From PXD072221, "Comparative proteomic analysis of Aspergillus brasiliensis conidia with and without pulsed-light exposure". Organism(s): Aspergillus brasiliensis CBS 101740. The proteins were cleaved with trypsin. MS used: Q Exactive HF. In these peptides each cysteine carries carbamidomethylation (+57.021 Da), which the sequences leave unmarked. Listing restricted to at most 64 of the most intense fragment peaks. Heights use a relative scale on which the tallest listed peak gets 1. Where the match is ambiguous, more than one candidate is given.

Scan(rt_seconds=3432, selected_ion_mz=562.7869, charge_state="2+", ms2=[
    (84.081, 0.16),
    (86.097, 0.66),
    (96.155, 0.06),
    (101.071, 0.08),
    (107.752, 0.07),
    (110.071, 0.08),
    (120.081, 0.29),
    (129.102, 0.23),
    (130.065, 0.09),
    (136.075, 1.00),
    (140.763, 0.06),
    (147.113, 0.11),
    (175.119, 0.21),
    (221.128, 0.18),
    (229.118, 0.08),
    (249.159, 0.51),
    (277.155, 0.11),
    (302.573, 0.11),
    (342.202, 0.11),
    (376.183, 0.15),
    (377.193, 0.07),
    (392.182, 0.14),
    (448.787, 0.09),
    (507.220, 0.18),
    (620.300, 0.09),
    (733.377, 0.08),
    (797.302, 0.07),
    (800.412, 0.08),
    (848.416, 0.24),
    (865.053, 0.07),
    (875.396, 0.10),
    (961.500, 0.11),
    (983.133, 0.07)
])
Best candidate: YLDLIMNDK
Probability: 99%
Mods: none
Theoretical neutral mass: 1123.5583 Da
Matched intensity: 69%
Bond coverage: 7 of 8
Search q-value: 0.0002
From protein: Lysine--tRNA ligase (ASPBRDRAFT_36867, A0A1L9V152)
Protein positions: 235-243
Taxon: Aspergillus brasiliensis
Residues whose order the peaks leave open: N7-D8
Matched peaks:
ion	m/z
imm K-NH3	84.08
imm L/I	86.10
y1-H2O	129.10
imm Y	136.08
y1	147.11
int(LD)	229.12
a2	249.16
b2	277.16
int(LDL)	342.20
y3	376.18
b3	392.18
y4	507.22
y5	620.30
y6	733.38
y7	848.42
y8	961.50